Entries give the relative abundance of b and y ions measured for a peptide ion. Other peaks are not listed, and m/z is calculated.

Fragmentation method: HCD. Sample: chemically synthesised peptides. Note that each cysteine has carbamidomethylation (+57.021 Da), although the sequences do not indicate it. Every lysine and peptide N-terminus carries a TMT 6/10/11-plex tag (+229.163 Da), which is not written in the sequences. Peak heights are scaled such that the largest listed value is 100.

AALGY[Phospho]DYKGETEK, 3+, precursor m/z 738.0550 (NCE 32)
m=301.21 i=9 = b1
m=372.24 i=7 = b2
m=376.28 i=6 = y1
m=485.33 i=5 = b3
m=505.32 i=2 = y2
m=575.35 i=4 = y6^2
m=606.37 i=4 = y3
m=656.88 i=21 = y7^2
m=710.87 i=10 = b8^2
m=714.39 i=2 = y8^2
m=739.38 i=100 = b9^2
m=792.43 i=9 = y5
m=803.90 i=3 = b10^2
m=864.42 i=5 = y10^2
m=900.41 i=10 = b6
m=918.94 i=2 = b12^2
m=920.96 i=2 = y11^2
m=956.48 i=3 = y12^2

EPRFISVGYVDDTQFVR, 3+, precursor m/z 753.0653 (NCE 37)
m=175.12 i=95 = y1
m=274.19 i=12 = y2
m=306.69 i=46 = b3^2
m=359.21 i=93 = b1
m=380.22 i=7 = b4^2
m=421.26 i=12 = y3
m=436.76 i=5 = b5^2
m=456.27 i=2 = b2
m=480.28 i=22 = b6^2
m=529.81 i=12 = b7^2
m=549.31 i=12 = y4
m=558.32 i=39 = b8^2
m=639.86 i=49 = b9^2
m=650.36 i=100 = y5
m=689.39 i=17 = b10^2
m=746.90 i=39 = b11^2
m=765.39 i=51 = y6
m=804.42 i=59 = b12^2
m=854.94 i=12 = b13^2
m=880.42 i=32 = y7
m=918.97 i=12 = b14^2
m=949.99 i=37 = y16^2
m=959.55 i=2 = b6
m=979.48 i=20 = y8
m=992.50 i=2 = b15^2
m=1042.04 i=2 = b16^2
m=1115.64 i=5 = b8
m=1142.55 i=7 = y9
m=1199.57 i=22 = y10
m=1278.70 i=2 = b9
m=1298.64 i=5 = y11
m=1385.67 i=7 = y12

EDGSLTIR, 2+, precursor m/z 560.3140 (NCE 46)
m=175.12 i=100 = y1
m=288.20 i=13 = y2
m=359.21 i=15 = b1
m=389.25 i=6 = y3
m=474.24 i=40 = b2
m=502.33 i=4 = y4
m=531.26 i=28 = b3
m=589.37 i=2 = y5
m=618.29 i=85 = b4
m=646.39 i=53 = y6
m=731.38 i=34 = b5
m=761.42 i=10 = y7
m=832.42 i=7 = b6

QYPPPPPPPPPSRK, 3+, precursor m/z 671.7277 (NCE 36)
m=376.28 i=8 = y1
m=455.79 i=6 = y6^2
m=504.31 i=16 = y7^2
m=521.29 i=100 = b2
m=552.84 i=25 = y8^2
m=601.37 i=19 = y9^2
m=618.34 i=7 = b3
m=649.89 i=12 = y10^2
m=698.42 i=5 = y11^2
m=715.40 i=2 = b4
m=746.95 i=3 = y12^2
m=813.51 i=7 = y5
m=910.57 i=13 = y6
m=1007.62 i=17 = y7
m=1104.67 i=13 = y8
m=1201.73 i=6 = y9
m=1298.78 i=2 = y10

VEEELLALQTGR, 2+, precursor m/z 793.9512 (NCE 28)
m=175.12 i=29 = y1
m=232.14 i=10 = y2
m=329.24 i=100 = b1
m=333.19 i=16 = y3
m=458.28 i=62 = b2
m=461.25 i=21 = y4
m=574.33 i=22 = y5
m=587.32 i=40 = b3
m=645.37 i=35 = y6
m=716.37 i=48 = b4
m=758.45 i=28 = y7
m=829.45 i=44 = b5
m=871.54 i=28 = y8
m=942.53 i=37 = b6
m=1000.58 i=19 = y9
m=1013.57 i=37 = b7
m=1126.66 i=12 = b8
m=1254.71 i=6 = b9
m=1258.66 i=27 = y11
m=1412.78 i=6 = b11

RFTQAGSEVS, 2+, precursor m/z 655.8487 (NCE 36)
m=106.05 i=2 = y1
m=205.12 i=6 = y2
m=386.27 i=2 = b1
m=417.25 i=3 = b5^2
m=445.76 i=6 = b6^2
m=489.27 i=15 = b7^2
m=553.79 i=100 = b8^2
m=603.33 i=21 = b9^2
m=762.45 i=2 = b4
m=833.48 i=1 = b5
m=890.50 i=3 = b6
m=977.54 i=3 = b7
m=1106.58 i=12 = b8